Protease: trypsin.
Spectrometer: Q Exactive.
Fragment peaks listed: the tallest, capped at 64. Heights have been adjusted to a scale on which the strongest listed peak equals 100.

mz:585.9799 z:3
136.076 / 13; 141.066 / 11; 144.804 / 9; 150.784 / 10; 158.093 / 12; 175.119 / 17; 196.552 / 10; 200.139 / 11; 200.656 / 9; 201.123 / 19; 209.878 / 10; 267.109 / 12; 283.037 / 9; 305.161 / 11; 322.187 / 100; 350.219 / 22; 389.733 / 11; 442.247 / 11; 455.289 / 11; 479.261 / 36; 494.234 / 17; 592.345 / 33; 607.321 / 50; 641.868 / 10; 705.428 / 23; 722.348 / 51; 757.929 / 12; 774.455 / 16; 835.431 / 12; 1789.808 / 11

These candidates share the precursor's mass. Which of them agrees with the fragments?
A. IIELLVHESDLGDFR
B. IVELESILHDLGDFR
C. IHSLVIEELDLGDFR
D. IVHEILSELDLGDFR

Select D (IVHEILSELDLGDFR). Matches (b and y ions) = 5 for A, 6 for B, 6 for C and 10 for D.

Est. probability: 0.99
Matched peaks: 322.19 [y2] | 722.35 [y6] | 607.32 [y5] | 479.26 [b4] | 592.35 [b5] | 705.43 [b6] | 350.22 [b3] | 201.12 [internal LS] | 175.12 [y1] | 494.23 [y4] | 774.46 [b7-H2O] | 158.09 [y1-NH3] | 267.11 [internal HE] | 835.43 [y7] | 305.16 [y2-NH3]